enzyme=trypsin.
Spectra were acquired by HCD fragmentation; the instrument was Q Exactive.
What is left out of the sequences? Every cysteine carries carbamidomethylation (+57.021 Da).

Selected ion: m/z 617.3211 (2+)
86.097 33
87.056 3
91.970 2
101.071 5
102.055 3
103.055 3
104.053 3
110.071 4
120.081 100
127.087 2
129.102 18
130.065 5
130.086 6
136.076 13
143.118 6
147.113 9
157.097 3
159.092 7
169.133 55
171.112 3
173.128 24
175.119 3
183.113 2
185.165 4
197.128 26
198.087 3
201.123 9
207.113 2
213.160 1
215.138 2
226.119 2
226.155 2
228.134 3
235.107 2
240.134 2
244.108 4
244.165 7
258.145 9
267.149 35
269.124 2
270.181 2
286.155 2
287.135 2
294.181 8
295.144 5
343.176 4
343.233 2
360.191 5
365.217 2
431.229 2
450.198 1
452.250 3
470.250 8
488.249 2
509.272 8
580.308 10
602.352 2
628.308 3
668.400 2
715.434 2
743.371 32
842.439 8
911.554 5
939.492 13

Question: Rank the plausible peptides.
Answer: FFPVYAGSAFK (99%)

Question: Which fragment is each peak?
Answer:
  147.113 y1 +K
  294.181 y2 +F
  365.217 y3 +A
  452.250 y4 +S
  509.272 y5 +G
  580.308 y6 +A
  743.371 y7 +Y
  842.439 y8 +V
  939.492 y9 +P
  470.250 y9^2
  295.144 b2 +FF
  129.102 y1-18
  130.086 y1-17
  267.149 a2
  169.133 internal PV-28
  197.128 internal PV
  207.113 internal YA-28
  235.107 internal YA
  287.135 internal AGSA
  360.191 internal PVY
  431.229 internal PVYA
  488.249 internal PVYAG
  120.081 immonium F
  136.076 immonium Y

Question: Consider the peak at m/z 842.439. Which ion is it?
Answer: m/z 842.439 is assigned as y8, that is, the last 8 residues (VYAGSAFK), charge 1+.

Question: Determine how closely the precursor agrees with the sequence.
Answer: Theoretical m/z = 617.3188, thus error = +3.8 ppm.

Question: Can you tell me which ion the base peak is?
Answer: m/z 120.081 is assigned as immonium F, that is, the immonium ion of phenylalanine.